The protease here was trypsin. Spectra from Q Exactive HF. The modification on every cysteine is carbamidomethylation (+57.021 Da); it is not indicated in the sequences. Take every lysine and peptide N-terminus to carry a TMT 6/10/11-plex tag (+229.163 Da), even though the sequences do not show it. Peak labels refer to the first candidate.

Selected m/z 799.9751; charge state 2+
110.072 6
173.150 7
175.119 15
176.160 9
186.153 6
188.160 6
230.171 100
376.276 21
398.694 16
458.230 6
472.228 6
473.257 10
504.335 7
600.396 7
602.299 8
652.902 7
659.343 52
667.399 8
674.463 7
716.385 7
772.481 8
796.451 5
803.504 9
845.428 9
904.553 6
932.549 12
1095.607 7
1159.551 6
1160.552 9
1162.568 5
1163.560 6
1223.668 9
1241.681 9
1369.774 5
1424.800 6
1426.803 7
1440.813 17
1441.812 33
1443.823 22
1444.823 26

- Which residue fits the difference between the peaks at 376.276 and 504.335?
  Difference 128.059, in line with glutamine (Q) (residue mass 128.059).

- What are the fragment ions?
  * 376.276 = y(1)
* 504.335 = y(2)
* 667.399 = y(3)
* 674.463 = b(2)
* 803.504 = b(3)
* 932.549 = b(4)
* 1095.607 = b(5)
* 1223.668 = b(6)
* 904.553 = a(4)
* 230.171 = cleaved tag

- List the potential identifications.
  1. SKEEYQK 0.99

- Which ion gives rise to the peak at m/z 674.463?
  Ion b(2) is the peak at m/z 674.463: the first 2 residues (SK), charge 1+.